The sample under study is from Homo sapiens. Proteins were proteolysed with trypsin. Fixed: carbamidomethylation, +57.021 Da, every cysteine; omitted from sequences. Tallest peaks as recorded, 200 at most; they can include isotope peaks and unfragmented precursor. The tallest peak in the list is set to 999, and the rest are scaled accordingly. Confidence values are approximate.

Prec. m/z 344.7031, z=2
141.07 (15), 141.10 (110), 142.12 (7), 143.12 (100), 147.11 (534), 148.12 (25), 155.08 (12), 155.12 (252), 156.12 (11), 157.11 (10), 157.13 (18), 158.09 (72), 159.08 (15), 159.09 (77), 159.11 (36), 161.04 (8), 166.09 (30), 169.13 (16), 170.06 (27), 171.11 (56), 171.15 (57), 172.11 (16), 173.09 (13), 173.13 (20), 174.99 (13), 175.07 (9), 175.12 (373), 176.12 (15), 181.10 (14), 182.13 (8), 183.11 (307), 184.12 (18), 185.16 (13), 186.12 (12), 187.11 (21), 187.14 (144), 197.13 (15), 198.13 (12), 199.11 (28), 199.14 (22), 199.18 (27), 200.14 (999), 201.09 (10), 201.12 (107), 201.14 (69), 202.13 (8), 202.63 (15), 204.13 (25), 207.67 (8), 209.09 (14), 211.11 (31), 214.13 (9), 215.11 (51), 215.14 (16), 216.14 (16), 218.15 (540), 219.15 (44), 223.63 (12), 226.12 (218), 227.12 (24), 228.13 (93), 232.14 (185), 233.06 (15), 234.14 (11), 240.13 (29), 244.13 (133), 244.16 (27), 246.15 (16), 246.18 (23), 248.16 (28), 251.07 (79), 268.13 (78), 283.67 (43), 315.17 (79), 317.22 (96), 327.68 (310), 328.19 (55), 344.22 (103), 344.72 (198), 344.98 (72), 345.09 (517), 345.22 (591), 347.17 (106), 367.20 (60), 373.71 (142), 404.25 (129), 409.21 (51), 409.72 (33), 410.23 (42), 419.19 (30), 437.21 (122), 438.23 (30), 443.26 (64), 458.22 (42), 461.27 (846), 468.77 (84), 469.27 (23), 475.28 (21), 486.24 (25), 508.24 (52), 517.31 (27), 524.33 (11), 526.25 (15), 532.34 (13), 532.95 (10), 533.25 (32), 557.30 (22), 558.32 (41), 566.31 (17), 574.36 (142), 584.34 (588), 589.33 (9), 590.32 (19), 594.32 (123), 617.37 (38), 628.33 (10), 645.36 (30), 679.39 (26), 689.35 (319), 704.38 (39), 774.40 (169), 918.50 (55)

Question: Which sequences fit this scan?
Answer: NLGSVAK, 0.99

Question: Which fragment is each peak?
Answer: 200.14 [a2] | 461.27 [y5] | 218.15 [y2] | 147.11 [y1] | 226.12 [GSV-H2O internal] | 574.36 [y6] | 244.13 [GSV internal] | 404.25 [y4] | 201.12 [y2-NH3] | 317.22 [y3] | 228.13 [b2] | 315.17 [GSVA internal] | 268.13 [b3-NH3] | 201.14 [a2 isotope] | 443.26 [y5-H2O] | 219.15 [y2 isotope] | 211.11 [b2-NH3] | 148.12 [y1 isotope] | 227.12 [GSV-H2O internal isotope] | 202.63 [y4(2+)] | 202.13 [y2-NH3 isotope]

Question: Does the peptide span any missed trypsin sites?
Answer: No.